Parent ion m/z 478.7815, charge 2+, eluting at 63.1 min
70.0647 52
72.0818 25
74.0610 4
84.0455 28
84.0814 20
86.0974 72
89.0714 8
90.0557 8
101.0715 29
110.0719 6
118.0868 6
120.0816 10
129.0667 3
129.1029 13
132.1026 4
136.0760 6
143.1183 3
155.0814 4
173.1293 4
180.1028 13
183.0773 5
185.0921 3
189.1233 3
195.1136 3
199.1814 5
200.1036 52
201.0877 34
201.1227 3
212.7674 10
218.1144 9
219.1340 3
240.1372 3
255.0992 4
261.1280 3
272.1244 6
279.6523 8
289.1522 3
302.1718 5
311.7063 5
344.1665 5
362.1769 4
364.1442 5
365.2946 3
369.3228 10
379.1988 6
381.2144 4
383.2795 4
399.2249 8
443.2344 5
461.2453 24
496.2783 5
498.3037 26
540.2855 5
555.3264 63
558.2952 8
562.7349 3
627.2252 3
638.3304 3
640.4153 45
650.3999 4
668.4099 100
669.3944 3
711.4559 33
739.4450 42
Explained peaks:
y1 90.06
y2 218.11
y3 289.15
b3 383.28
b4 498.30
b5 555.33
b6 668.41
b7 739.45
y2-18 200.10
y2-17 201.09
y3-17 272.12
b6-18 650.40
a6 640.42
a7 711.46
int LLDG 399.22
imm. Q-17 84.05
imm. L/I 86.10
imm. Q 101.07
Sequence: RLLDGLAQA (good, 95%)
Chemical formula: C41H73N13O13; Calculated mass: 955.5451 Da; Share of listed intensity explained: 62%; Bonds covered: 6 of 8; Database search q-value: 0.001; Source protein: 1-phosphatidylinositol 4,5-bisphosphate phosphodiesterase beta-3 (PLCB3, Q01970); Residues: 991-999; Protein's organism: Homo sapiens; Neutral mass: 955.548 Da; Order taken from the database: R1-L3

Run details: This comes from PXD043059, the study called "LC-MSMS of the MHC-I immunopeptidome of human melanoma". Source species: Homo sapiens. Recorded for this sample: extract: MHC class I immunoprecipitated peptides. No enzymatic digestion preceded the measurement of these peptides. The instrument was orbitrap.